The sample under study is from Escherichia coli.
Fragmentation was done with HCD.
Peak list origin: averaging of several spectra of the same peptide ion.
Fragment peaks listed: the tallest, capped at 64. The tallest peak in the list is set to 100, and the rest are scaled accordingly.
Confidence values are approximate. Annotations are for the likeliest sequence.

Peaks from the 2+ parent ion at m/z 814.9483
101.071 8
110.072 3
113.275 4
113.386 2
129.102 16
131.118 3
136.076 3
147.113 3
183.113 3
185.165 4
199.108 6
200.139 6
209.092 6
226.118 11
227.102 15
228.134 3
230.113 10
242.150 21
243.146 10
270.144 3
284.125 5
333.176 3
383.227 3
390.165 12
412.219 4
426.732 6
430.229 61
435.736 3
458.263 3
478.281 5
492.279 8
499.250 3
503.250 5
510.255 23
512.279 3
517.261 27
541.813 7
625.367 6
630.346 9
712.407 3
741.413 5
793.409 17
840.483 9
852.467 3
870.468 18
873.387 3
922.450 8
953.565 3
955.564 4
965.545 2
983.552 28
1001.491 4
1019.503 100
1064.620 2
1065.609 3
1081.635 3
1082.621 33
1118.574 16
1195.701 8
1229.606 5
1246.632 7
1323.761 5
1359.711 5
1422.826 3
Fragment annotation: 101.071 imm. Q, 129.102 y1-H2O, 136.076 imm. Y, 147.113 y1, 199.108 internal PE-CO, 200.139 internal QV-CO, 209.092 internal PE-H2O, 227.102 internal PE, 228.134 internal QV, 242.150 internal IQ, 284.125 internal PGE, 333.176 y3, 390.165 internal PEY, 412.219 y4-H2O, 430.229 y4, 499.250 y5-H2O, 503.250 internal PEYL, 510.255 y9²⁺, 517.261 y5, 630.346 y6, 793.409 y7, 922.450 y8, 1001.491 y9-H2O, 1019.503 y9, 1118.574 y10, 1229.606 y11-NH3, 1246.632 y11, 1359.711 y12
Assignment: GLVIQVPEYLSPGEK (99%)
PTMs: none
Chemical formula: C75H121N17O23
Calculated monoisotopic mass: 1627.8821 Da
Residues whose order the peaks leave open: G1-V3, G13-E14